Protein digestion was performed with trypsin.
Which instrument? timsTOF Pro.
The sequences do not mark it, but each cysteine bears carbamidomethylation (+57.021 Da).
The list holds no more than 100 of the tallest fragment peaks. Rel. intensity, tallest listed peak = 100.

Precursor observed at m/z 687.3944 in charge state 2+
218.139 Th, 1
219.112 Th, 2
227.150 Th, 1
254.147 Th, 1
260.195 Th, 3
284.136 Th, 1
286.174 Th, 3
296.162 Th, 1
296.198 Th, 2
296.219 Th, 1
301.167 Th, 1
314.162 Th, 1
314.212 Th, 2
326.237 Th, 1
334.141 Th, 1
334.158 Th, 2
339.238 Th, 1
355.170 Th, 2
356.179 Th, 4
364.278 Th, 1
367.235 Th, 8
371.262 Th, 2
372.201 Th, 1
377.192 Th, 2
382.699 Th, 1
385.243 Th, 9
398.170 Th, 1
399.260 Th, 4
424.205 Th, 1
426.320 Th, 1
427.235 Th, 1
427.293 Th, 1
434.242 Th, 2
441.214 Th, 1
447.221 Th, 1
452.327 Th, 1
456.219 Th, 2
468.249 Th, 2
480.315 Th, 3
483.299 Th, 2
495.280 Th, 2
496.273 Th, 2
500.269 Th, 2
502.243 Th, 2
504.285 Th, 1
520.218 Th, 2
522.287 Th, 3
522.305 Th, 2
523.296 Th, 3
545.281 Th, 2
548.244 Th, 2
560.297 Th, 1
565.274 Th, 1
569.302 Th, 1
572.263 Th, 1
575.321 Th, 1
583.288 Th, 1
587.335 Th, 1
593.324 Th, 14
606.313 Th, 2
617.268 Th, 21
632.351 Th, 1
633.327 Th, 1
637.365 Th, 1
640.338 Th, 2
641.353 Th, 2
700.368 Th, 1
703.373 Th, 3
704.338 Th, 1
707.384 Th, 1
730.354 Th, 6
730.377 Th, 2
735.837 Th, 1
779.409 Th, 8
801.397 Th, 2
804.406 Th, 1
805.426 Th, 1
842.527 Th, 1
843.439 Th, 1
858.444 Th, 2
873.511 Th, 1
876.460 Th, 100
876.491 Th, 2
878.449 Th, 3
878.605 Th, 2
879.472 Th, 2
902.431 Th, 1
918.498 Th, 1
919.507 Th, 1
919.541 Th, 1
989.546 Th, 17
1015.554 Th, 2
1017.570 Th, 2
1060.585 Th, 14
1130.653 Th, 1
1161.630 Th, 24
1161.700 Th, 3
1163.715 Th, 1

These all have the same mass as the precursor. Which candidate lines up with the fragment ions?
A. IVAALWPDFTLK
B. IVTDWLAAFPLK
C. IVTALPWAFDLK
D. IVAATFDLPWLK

IVTALPWAFDLK, choice C.

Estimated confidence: confident
Fragment ions:
260.195 y2
522.287 y4
593.324 y5
779.409 y6
876.460 y7
989.546 y8
495.280 y8^2+
1060.585 y9
1161.630 y10
314.212 b3
385.243 b4
504.285 y4-H2O
575.321 y5-H2O
858.444 y7-H2O
296.198 b3-H2O
367.235 b4-H2O
480.315 b5-H2O
219.112 internal-AF
286.174 internal-TAL
334.141 internal-AFD
447.221 internal-AFDL
502.243 internal-PWAF
520.218 internal-WAFD
617.268 internal-PWAFD
730.354 internal-PWAFDL